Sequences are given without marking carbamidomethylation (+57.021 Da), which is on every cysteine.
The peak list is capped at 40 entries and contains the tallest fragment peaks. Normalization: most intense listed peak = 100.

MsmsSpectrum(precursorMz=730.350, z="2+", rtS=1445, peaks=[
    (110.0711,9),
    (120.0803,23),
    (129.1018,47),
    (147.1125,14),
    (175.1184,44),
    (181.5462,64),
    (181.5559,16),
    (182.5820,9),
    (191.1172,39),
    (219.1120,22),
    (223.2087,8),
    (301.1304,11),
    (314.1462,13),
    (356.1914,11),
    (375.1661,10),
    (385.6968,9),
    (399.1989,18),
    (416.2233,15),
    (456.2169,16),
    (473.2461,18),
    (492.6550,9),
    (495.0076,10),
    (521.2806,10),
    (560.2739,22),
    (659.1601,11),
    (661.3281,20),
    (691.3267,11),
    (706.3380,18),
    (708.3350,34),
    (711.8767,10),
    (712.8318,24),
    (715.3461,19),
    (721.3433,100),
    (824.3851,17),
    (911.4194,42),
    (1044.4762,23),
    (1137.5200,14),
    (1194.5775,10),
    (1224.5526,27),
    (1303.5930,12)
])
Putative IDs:
- AFSSRSYTSGPGSR (99%)
Share of listed intensity explained: 55%
Bond coverage: 8 of 13
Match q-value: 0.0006
Source protein: Keratin, type II cytoskeletal 8 (KRT8, P05787)
Residues: 19-32
Species: Homo sapiens
Stretches of unproven order: A1-F2, S3-R5, P11-S13
Peak annotations: 175.1184: y1, 416.2233: y4, 473.2461: y5, 560.2739: y6, 661.3281: y7, 824.3851: y8, 911.4194: y9, 456.2169: y9²⁺, 219.1120: b2, 1044.4762: b10, 399.1989: y4-NH3, 1137.5200: y11-NH3, 1224.5526: y12-NH3, 375.1661: b4-H2O, 191.1172: a2, 721.3433: p-H2O²⁺, 120.0803: immonium F

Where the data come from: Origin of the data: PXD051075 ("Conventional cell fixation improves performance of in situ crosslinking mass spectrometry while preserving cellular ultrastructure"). Species in the dataset: Escherichia coli and Homo sapiens. Conditions of this sample: strain: A549; material: cells; treatment: no fixation; dose: 1 mM labeling reagent; time: 30 min labeling; medium: Ham's F-12K with 10% FBS. Enzymatic digestion was performed using trypsin. Spectra from Orbitrap Eclipse, fragmentation method HCD.